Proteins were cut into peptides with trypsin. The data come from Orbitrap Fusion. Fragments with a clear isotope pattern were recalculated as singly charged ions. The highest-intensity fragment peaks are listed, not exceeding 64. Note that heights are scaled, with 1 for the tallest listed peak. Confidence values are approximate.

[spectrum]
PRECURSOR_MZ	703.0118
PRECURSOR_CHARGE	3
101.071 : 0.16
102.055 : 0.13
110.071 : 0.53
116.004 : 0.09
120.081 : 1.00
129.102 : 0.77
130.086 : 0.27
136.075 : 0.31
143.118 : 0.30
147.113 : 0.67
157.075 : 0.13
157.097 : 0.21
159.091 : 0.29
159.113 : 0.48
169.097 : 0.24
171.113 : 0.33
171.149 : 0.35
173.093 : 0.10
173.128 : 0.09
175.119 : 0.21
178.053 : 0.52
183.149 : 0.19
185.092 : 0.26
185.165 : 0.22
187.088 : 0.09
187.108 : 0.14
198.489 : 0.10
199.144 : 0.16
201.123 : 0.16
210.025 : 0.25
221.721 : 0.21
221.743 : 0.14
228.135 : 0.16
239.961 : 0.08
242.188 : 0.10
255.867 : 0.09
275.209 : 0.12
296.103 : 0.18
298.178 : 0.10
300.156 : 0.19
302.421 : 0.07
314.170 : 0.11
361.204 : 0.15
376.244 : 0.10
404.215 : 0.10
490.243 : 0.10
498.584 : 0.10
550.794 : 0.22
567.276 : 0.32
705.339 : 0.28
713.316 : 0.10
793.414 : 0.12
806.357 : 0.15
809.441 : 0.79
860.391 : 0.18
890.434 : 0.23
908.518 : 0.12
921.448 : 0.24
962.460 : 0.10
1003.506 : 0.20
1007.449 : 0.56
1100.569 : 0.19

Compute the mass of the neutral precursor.
2106.014 Da, obtained as 3 × (m/z − 1.00728).

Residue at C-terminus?
K, lysine.

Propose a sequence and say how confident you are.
{"SPAEGRDFFPLSVHYQEK": 0.99}

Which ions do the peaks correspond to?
{"147.11": "y1", "404.22": "y3", "567.28": "y4", "890.43": "y7", "1003.51": "y8", "1100.57": "y9", "550.79": "y9(2+)", "185.09": "b2", "713.32": "b7", "860.39": "b8", "1007.45": "b9", "129.10": "y1-18", "130.09": "y1-17", "157.10": "a2", "228.14": "a3", "298.18": "internal PLS", "101.07": "imm(Q)", "102.06": "imm(E)", "110.07": "imm(H)", "120.08": "imm(F)", "136.08": "imm(Y)"}

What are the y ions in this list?
y1, y3, y4, y7, y8 and y9.

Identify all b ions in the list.
b2, b7, b8 and b9.

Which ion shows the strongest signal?
The ion observed at m/z 120.081 is imm(F). It represents the immonium ion of phenylalanine.